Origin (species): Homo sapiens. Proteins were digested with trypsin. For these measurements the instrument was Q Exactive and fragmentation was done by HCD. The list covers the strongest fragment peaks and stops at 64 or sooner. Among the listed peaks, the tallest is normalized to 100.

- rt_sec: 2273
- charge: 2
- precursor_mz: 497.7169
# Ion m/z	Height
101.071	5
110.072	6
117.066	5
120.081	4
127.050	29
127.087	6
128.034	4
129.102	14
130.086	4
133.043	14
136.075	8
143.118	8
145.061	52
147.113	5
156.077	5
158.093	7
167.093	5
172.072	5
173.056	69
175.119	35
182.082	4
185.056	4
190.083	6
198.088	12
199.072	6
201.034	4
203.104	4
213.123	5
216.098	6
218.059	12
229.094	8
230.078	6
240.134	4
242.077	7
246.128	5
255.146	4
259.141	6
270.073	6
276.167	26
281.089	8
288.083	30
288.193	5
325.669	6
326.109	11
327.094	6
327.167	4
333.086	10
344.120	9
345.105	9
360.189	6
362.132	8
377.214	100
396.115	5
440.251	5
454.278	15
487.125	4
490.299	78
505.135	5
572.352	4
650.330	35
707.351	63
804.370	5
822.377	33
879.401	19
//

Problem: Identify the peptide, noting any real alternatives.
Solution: {"DGDGC[Carbamidomethyl]ITTR": "99%"}

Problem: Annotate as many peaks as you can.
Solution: [(377.214, "y3"), (490.299, "y4"), (173.056, "b2"), (707.351, "y6"), (145.061, "a2"), (175.119, "y1"), (650.330, "y5"), (822.377, "y7"), (288.083, "b3"), (276.167, "y2"), (879.401, "y8"), (133.043, "Imm-C(cam)"), (218.059, "internal GC[Carbamidomethyl]"), (333.086, "internal DGC[Carbamidomethyl]"), (345.105, "b4"), (158.093, "y1-NH3"), (360.189, "y3-NH3"), (270.073, "b3-H2O"), (230.078, "internal GDG"), (259.141, "y2-NH3"), (325.669, "y5 2+"), (327.094, "b4-H2O"), (505.135, "b5"), (804.370, "y7-H2O"), (203.104, "internal TT"), (487.125, "b5-H2O")]

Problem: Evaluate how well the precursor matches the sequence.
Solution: Since the calculated m/z is 497.7166, the error works out to +0.7 ppm.